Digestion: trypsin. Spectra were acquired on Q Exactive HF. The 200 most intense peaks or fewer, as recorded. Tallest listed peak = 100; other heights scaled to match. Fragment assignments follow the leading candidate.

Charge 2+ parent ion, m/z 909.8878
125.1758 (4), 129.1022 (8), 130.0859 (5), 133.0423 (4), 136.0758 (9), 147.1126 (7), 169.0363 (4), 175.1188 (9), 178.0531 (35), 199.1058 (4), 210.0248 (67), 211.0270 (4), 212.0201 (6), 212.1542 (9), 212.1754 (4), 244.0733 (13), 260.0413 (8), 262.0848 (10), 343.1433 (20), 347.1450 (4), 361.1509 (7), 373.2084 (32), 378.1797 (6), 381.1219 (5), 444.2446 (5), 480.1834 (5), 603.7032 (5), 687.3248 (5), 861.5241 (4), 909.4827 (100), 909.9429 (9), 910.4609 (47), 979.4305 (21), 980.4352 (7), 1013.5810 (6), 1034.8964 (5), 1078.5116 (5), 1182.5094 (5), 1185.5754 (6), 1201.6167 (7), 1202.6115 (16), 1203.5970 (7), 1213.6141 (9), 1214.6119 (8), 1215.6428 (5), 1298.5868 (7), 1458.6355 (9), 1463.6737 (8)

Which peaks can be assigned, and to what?
y1 at 147.1126 | y3 at 373.2084 | y4 at 444.2446 | y7 at 687.3248 | y9 at 979.4305 | y10 at 1078.5116 | y12 at 1298.5868 | y13 at 1458.6355 | b2 at 262.0848 | b3 at 361.1509 | y1-H2O at 129.1022 | y1-NH3 at 130.0859 | b2-H2O at 244.0733 | b3-H2O at 343.1433 | a1 at 133.0423 | int C[Carbamidomethyl]GY at 381.1219 | Y immonium at 136.0758 | y9 M+1 at 980.4352

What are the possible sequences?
{"C[Carbamidomethyl]TVC[Carbamidomethyl]GYVYEGDAAPEK": "very high"}

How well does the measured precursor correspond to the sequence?
By calculation the m/z is 909.8873, which means an error of +0.6 ppm.

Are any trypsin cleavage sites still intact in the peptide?
None present.

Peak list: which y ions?
y1, y3, y4, y7, y9, y10, y12 and y13.

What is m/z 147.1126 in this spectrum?
Peak m/z 147.1126 -> y1: the last residue (K), charge 1+.